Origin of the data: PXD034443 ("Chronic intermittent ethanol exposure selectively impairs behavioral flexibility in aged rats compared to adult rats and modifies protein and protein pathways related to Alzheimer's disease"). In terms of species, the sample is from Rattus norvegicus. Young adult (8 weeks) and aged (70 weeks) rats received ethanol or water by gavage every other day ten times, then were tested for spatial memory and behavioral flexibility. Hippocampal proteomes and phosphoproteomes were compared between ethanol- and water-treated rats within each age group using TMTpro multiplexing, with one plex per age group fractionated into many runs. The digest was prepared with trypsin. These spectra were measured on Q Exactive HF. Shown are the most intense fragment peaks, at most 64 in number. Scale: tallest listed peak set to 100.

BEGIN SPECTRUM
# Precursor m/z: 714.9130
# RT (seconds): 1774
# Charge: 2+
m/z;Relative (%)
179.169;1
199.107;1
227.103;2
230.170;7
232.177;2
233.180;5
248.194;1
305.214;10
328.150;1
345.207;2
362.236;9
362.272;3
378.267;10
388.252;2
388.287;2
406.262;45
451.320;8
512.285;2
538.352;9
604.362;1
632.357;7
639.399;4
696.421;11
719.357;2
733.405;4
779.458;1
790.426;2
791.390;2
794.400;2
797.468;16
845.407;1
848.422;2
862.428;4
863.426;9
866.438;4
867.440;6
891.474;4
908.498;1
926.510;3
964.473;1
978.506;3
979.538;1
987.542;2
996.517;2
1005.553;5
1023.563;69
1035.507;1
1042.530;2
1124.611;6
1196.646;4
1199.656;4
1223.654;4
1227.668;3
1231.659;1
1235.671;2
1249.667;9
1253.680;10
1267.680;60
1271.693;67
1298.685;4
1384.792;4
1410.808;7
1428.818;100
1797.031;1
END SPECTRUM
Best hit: [TMTpro]-TPETGTSK[TMTpro] (prob. 0.99)
Modified residues: a TMTpro tag on the N-terminus and a TMTpro tag on K8; Calculated monoisotopic mass: 1427.8117 Da; Cleavages seen: 7 of 7; Protein: Amino acid transporter (Slc1a4, A6JQ21); Protein positions: 21-28; Species: Rattus norvegicus; Measured neutral mass: 1427.811 Da; Order not fixed by the main ion series: none
Peaks accounted for: {"305.214": "cleaved tag", "328.150": "int(PET)", "378.267": "a1", "406.262": "b1", "451.320": "y1", "512.285": "y7²⁺", "538.352": "y2", "604.362": "a3", "632.357": "b3", "639.399": "y3", "696.421": "y4", "733.405": "b4", "779.458": "y5-H2O", "790.426": "b5", "797.468": "y5", "891.474": "b6", "908.498": "y6-H2O", "926.510": "y6", "978.506": "b7", "1005.553": "y7-H2O", "1023.563": "y7", "1428.818": "parent"}